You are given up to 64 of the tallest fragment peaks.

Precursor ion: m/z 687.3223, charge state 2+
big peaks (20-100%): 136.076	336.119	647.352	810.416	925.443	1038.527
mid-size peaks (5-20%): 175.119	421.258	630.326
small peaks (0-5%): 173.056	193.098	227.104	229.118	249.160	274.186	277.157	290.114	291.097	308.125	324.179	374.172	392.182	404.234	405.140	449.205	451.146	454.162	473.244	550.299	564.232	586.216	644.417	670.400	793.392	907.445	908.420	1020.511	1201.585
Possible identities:
1. DGYIDYPEFVR 0.99
PTMs: none; Molecular formula: C64H88N14O20; Precursor error: +0.1 ppm; Matched intensity: 96%; Bond coverage: 9 of 10; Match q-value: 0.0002; Stretches of unproven order: D1-G2
Peak annotations: 136.076: Imm-Y, 173.056: b2, 175.119: y1, 227.104: internal PE, 229.118: internal ID, 249.160: internal YI-CO, 274.186: y2, 277.157: internal YI, 308.125: a3, 324.179: y5++, 336.119: b3, 374.172: internal PEF, 392.182: internal YID, 404.234: y3-NH3, 421.258: y3, 449.205: b4, 473.244: internal PEFV, 550.299: y4, 564.232: b5, 630.326: y5-NH3, 647.352: y5, 793.392: y6-NH3, 810.416: y6, 908.420: y7-NH3, 925.443: y7, 1020.511: y8-H2O, 1038.527: y8, 1201.585: y9

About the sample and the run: The study's record names Spodoptera frugiperda and Trichoplusia ni. Recorded for this sample: strain: High Five; material: cells; extract: tryptic peptides, high pH reversed-phase prefractionated; method: MaxQuant Andromeda peak list, HCD FTMS. Proteolytic enzyme: trypsin. The peak lists were processed by MaxQuant, which moves fragments of known charge to their 1+ m/z.